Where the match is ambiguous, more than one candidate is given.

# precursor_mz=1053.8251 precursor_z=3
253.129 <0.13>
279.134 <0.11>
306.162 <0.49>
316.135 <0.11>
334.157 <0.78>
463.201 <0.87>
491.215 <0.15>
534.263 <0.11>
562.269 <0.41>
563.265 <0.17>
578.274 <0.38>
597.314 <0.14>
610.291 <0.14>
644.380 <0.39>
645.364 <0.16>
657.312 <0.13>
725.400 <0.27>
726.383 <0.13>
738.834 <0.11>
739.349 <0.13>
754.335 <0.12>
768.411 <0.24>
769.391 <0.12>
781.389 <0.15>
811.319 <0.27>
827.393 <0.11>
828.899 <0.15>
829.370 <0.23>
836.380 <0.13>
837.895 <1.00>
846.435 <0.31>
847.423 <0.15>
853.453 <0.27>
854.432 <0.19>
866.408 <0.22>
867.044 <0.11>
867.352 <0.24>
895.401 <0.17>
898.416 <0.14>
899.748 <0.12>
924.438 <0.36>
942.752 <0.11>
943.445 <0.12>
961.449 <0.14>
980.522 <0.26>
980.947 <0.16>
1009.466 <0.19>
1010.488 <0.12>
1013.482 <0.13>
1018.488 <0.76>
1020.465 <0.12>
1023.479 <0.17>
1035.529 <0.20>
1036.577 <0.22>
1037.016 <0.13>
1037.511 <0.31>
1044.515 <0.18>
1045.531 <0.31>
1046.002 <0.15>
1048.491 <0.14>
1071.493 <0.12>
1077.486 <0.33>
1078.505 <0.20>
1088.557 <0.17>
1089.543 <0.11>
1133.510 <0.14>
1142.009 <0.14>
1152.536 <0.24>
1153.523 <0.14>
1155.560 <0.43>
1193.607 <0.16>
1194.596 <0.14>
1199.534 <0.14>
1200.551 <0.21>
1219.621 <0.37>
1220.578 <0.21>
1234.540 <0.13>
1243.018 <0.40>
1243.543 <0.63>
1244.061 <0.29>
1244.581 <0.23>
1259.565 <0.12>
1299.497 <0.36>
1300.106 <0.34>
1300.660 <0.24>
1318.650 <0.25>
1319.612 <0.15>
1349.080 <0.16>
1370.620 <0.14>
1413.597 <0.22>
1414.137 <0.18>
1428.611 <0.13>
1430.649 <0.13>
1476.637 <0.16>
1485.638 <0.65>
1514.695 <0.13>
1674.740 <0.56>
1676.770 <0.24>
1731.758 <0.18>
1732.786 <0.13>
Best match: FWEVISDEH(cam)GIDPTGTYHGDSDLQLDR, probability 65%
Fragment matches:
a_2+ 306.16
b_2+ 334.16
b_3+ 463.20
b_4+ 562.27
y_10++ 578.27
y_5+ 644.38
y_13++ 738.83
y_15-H2O++ 828.90
y_15-NH3++ 829.37
y_15++ 837.90
y_7+ 846.44
y_16++ 895.40
y_8-H2O+ 943.45
y_8+ 961.45
y_9+ 1018.49
b_18++ 1071.49
y_19++ 1077.49
y_20-NH3++ 1133.51
y_20++ 1142.01
y_10+ 1155.56
y_21++ 1199.53
b_9+ 1200.55
y_22-NH3++ 1234.54
b_11+ 1370.62
b_12+ 1485.64
y_15+ 1674.74

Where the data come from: Organism: Homo sapiens. Recorded for this sample: material: kidney biopsy, formalin-fixed paraffin-embedded; clinical group: focal segmental glomerulosclerosis (children). Cleavage enzyme: trypsin. The fragmentation method was HCD, and the measurements were made on Q Exactive HF.